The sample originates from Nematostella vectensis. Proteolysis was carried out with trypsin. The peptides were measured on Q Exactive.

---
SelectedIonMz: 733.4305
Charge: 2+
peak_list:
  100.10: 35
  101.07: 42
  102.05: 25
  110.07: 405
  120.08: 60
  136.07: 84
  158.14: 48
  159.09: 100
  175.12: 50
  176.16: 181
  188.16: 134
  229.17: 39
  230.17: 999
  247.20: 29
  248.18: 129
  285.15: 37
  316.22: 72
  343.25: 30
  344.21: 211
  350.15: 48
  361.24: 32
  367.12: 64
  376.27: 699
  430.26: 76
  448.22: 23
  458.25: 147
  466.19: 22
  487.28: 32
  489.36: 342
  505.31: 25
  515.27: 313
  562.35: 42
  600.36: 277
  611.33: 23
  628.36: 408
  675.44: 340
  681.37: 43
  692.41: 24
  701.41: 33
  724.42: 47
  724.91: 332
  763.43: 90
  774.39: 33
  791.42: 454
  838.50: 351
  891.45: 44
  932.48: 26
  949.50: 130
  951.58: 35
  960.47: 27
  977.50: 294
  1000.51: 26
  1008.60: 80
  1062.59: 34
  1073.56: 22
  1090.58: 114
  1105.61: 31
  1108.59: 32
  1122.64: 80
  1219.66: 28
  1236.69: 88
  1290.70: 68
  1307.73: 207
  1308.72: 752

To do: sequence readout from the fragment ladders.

The precursor, m/z 733.4305 with charge state 2+, has neutral mass 1464.846 Da.

With water plus a proton (19.018) as the starting point, the y ladder from the C-terminus reads:
y1 376.27: +357.25 = K(+229.16)
y2 489.36: +113.09 = L/I
y3 675.44: +186.08 = W
y4 838.50: +163.06 = Y
y5 951.58: +113.08 = L/I
y6 1008.60: +57.02 = G
y7 1122.64: +114.04 = N
End of the y ladder to MH+: 343.21 = N with the terminal +229.16

b ions: N-terminus first, starting mass one proton (1.007):
b1 344.21: +343.20 = N with the terminal +229.16
b2 458.25: +114.04 = N
b3 515.27: +57.02 = G
b4 628.36: +113.09 = L/I
b5 791.42: +163.06 = Y
b6 977.50: +186.08 = W
b7 1090.58: +113.08 = L/I
What is left from the last b ion to MH+ less water: 357.26 = K(+229.16)

For the matched peptide, [TMT6plex]-NNGIYWIK[TMT6plex], the calculated mass is 1464.849 Da. These steps cannot tell L from I.

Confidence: 0.99
Annotated peaks: tag ion (230.17) | y1+ (376.27) | b5+ (791.42) | b4+ (628.36) | y4+ (838.50) | y2+ (489.36) | y3+ (675.44) | parent-NH3++ (724.91) | b3+ (515.27) | b6+ (977.50) | a4+ (600.36) | b1+ (344.21) | b2+ (458.25) | a6+ (949.50) | b7+ (1090.58) | Imm-W (159.09) | a5+ (763.43) | Imm-Y (136.07) | y6+ (1008.60) | y7+ (1122.64) | a2+ (430.26) | a1+ (316.22) | int(YW) (350.15) | parent-H2O++ (724.42) | int(NGI) (285.15) | y5+ (951.58) | a7+ (1062.59) | b5-NH3+ (774.39) | a3+ (487.28) | y7-NH3+ (1105.61) | b6-NH3+ (960.47) | b4-NH3+ (611.33) | int(NGIY) (448.22) | b7-NH3+ (1073.56)